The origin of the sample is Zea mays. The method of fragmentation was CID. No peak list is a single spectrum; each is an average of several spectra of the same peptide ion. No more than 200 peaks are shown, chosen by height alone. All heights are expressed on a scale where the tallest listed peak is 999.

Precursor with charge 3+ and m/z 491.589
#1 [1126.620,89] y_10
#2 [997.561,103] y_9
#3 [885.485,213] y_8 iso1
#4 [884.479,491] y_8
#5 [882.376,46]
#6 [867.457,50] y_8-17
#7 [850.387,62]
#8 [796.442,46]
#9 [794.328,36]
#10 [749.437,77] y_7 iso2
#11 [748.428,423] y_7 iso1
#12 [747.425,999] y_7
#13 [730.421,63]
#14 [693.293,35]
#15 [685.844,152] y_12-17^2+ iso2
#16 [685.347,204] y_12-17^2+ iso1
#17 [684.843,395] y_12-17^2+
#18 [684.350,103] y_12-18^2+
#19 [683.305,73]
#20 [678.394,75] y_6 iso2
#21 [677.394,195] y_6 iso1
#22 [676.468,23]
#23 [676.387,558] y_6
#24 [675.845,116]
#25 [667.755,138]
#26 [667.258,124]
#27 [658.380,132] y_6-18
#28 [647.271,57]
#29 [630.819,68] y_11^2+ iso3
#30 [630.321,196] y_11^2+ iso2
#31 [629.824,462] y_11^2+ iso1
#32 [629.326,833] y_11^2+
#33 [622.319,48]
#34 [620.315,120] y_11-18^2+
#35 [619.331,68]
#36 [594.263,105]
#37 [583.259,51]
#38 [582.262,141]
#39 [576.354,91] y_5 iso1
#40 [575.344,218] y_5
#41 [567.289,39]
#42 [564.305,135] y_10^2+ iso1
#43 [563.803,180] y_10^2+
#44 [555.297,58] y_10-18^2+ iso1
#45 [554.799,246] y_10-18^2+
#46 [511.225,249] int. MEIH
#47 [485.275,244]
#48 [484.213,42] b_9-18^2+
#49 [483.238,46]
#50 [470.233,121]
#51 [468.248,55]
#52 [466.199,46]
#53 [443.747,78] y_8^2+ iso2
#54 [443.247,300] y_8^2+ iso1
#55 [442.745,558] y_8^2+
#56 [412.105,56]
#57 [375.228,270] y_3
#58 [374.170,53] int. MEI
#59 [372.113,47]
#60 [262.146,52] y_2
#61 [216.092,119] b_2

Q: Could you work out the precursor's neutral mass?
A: 1471.745 Da, the result of (m/z minus 1.00728) times 3.

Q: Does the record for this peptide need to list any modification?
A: The answer is no.

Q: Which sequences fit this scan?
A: SQMEIHATSLISR - 0.99